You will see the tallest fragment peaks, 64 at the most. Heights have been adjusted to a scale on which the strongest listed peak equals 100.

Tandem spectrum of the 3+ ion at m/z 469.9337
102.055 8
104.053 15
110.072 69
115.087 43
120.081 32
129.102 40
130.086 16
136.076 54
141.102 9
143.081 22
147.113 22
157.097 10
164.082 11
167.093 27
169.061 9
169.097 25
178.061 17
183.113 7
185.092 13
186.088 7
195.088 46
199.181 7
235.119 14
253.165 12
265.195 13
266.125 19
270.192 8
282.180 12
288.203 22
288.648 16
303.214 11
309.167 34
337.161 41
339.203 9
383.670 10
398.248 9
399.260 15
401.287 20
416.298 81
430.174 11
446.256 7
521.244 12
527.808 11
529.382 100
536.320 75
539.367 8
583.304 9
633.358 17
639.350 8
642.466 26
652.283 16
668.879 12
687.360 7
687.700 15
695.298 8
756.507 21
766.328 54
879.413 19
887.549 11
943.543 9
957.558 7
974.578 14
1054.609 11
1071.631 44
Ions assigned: 529.38: y4, 416.30: y3, 536.32: y9++, 110.07: H immonium, 766.33: b8, 195.09: int(GH), 1071.63: y9, 115.09: a2, 337.16: b4, 129.10: y1-H2O, 309.17: a4, 167.09: int(GH-CO), 642.47: y5, 147.11: y1, 143.08: b2, 756.51: y6, 266.13: int(AGH), 879.41: b9, 633.36: y11++, 130.09: y1-NH3, 652.28: b7, 104.05: M immonium, 235.12: int(HP), 974.58: y8, 265.20: y4++, 185.09: int(PS), 668.88: y12++, 521.24: b6, 1054.61: y9-NH3, 303.21: y2, 527.81: y9-NH3++, 430.17: int(PSMN), 887.55: y7, 383.67: b8++, 157.10: int(PS-CO), 270.19: int(LR), 446.26: y12+++, 957.56: y8-NH3
Match: AAGHPSMNLLLRK [99%]
Share of listed intensity explained: 74%
Bonds covered: 11 of 12
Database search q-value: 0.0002
Source protein: Isocitrate dehydrogenase [NAD] subunit alpha, mitochondrial (IDH3A, P50213)
Protein positions: 104-116
Taxon: Homo sapiens
Observed mass: 1406.779 Da
Termini: one end was not made by the enzyme
Residues the ladder does not order: G3-H4

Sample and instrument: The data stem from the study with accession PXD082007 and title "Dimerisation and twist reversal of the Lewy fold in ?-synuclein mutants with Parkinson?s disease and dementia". The biological source of the sample is Homo sapiens. The protein sample was treated with trypsin for digestion. Fragmentation by HCD.